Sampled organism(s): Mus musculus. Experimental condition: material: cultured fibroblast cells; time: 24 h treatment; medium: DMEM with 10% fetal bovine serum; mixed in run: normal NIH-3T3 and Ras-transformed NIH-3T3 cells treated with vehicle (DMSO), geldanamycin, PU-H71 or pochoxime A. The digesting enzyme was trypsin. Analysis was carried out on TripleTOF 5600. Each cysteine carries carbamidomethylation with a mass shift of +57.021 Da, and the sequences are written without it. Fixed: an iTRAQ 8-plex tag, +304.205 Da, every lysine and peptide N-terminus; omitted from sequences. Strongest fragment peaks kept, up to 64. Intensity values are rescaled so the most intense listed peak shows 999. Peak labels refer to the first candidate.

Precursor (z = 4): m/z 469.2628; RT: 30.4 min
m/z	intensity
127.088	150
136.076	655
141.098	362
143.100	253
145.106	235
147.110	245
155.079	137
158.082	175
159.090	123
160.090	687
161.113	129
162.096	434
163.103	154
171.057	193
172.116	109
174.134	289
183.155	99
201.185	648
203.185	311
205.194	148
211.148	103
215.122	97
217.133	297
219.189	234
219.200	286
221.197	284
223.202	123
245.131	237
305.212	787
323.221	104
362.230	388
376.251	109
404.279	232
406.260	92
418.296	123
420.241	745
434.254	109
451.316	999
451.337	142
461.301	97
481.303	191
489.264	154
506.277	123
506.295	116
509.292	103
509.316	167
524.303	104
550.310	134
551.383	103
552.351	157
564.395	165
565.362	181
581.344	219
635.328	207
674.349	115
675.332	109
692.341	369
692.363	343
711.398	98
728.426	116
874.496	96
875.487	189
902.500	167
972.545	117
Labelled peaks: {"451.316": "y1", "305.212": "tag ion", "420.241": "b1", "136.076": "Imm-Y", "692.341": "b4", "635.328": "b3", "875.487": "y4", "565.362": "y2", "902.500": "b6", "489.264": "b2-18", "972.545": "y5", "728.426": "y3", "674.349": "b4-18", "675.332": "b4-17", "711.398": "y3-17", "874.496": "a6"}
Possible sequences:
  DSQGPLPFYNK [very high, 99%]
Chemical formula: C72[13C]14H132N20[15N]2O24
Cleavages seen: 8 of 10
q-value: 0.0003
Source protein: Mitochondrial dicarboxylate carrier (Slc25a10, Q9QZD8)
Residues: 91-101
Protein's organism: Mus musculus
Precursor neutral mass: 1873.022 Da
Order not fixed by the main ion series: S2-Q3, P5-L6